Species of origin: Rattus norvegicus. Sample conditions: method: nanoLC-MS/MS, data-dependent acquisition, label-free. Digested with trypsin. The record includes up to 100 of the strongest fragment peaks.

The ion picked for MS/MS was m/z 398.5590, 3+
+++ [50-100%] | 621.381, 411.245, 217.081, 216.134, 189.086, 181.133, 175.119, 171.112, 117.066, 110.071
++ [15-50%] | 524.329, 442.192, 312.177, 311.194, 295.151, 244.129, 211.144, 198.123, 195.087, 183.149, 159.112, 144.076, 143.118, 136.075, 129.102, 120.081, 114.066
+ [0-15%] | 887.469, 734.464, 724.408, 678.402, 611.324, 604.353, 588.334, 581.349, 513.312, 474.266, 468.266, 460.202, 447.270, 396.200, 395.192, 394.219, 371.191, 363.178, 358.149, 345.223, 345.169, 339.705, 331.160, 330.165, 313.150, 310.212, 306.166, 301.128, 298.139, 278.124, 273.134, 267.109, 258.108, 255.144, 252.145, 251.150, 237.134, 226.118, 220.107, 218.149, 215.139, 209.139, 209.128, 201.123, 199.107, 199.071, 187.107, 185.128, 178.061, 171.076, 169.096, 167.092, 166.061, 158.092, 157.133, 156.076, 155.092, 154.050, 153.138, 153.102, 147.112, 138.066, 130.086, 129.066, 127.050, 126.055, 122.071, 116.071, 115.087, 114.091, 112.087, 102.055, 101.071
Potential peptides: {"[+57.0215]-SVSELPIVHR": "fair"}
Measured neutral mass: 1192.655 Da
Peaks accounted for: y5 at 621.381; a2 at 216.134; immonium H at 110.071; internal SE at 217.081; y1 at 175.119; a1 at 117.066; y3 at 411.245; internal SE-CO at 189.086; internal LP-CO at 183.149; internal VS-CO at 159.112; y5++ at 311.194; y4 at 524.329; y2 at 312.177; b2 at 244.129; internal LP at 211.144; b4-H2O at 442.192; y2-NH3 at 295.151; internal VH at 237.134; y1-NH3 at 158.092; y6 at 734.464; immonium E at 102.055; internal SEL at 330.165; b3-H2O at 313.150; b4 at 460.202; immonium R-NH3 at 112.087; y5-NH3 at 604.353; y3-NH3 at 394.219; internal VS at 187.107; internal VH-CO at 209.139; b2-H2O at 226.118; internal PIV at 310.212; b3 at 331.160; internal SE-H2O at 199.071; internal PIVH at 447.270; internal VS-H2O at 169.096